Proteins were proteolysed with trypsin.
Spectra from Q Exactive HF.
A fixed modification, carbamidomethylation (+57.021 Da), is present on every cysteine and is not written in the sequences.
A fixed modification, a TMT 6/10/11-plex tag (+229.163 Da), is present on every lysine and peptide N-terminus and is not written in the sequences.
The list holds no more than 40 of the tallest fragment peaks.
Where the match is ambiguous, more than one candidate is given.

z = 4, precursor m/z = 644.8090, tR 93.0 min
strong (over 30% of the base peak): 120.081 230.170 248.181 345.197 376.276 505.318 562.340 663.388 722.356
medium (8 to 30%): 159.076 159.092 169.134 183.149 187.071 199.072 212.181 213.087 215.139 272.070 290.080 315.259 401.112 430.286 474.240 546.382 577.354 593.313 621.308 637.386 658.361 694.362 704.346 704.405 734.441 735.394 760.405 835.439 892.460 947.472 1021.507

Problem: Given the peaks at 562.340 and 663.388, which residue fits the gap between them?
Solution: The separation is 101.048, consistent with threonine (T) at residue mass 101.048.

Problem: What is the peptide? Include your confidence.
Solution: N(+0.98)EFTLGEECELETMTGEK 99%

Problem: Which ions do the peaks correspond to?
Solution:
120.081 → immonium F
159.076 → internal TG
187.071 → internal GE
215.139 → internal TL
230.170 → whole tag
272.070 → internal EC-H2O
290.080 → internal EC
345.197 → b1
376.276 → y1
474.240 → b2
505.318 → y2
562.340 → y3
593.313 → a3
621.308 → b3
663.388 → y4
694.362 → a4
704.346 → b4-H2O
722.356 → b4
835.439 → b5
892.460 → b6
1021.507 → b7

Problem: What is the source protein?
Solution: Fatty acid-binding protein, liver (Fabp1, P12710), residues 61 to 78.

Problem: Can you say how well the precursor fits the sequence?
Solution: Error -0.2 ppm vs. calculated m/z 644.8092.

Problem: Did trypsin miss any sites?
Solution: None.

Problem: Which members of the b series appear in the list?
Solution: b1, b2, b3, b4, b5, b6 and b7.